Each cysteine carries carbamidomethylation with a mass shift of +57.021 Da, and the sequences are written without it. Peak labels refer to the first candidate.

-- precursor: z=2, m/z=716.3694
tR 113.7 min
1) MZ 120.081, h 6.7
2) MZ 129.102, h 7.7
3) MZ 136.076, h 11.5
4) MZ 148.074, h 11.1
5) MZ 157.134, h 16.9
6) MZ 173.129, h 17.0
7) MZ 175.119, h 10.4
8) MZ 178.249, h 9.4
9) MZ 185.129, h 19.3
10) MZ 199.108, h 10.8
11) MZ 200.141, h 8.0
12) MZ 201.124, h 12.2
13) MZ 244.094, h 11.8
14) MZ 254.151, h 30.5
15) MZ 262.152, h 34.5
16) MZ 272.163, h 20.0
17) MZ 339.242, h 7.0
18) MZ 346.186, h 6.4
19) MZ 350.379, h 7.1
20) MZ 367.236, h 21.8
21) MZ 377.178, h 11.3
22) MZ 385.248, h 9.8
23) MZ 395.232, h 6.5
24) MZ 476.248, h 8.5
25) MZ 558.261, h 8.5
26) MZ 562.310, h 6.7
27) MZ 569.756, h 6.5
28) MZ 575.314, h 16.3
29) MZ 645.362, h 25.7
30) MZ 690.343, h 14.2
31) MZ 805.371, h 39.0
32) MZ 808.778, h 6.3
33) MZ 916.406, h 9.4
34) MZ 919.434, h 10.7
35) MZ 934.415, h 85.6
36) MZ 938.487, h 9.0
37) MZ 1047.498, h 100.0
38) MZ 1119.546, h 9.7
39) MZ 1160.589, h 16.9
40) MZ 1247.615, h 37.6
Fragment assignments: y1 +R 175.12; y2 +S 262.15; y3 +D 377.18; y4 +V 476.25; y5 +V 575.31; y6 +D 690.34; y7 +D 805.37; y8 +E 934.42; y9 +L 1047.50; y10 +I 1160.59; y11 +S 1247.62; b2 +AL 185.13; b3 +S 272.16; b4 +I 385.25; y8-H2O 916.41; b3-H2O 254.15; b4-H2O 367.24; b9-H2O 938.49; a2 157.13; int LS-CO 173.13; int LS 201.12
Call: ALSILEDDVVDSR (0.99)
Formula: C60H102N16O24 | Cleavages seen: 11 of 12 | Precursor neutral mass: 1430.724 Da

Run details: Derived from Caenorhabditis elegans. Recorded for this sample: material: whole body; genotype: wild type; treatment: Escherichia coli OP50 (control); time: 12 h post L4 (young adult); medium: peptone-free medium plates. Protease used: trypsin. Note that the data were acquired on Orbitrap Fusion Lumos with HCD fragmentation.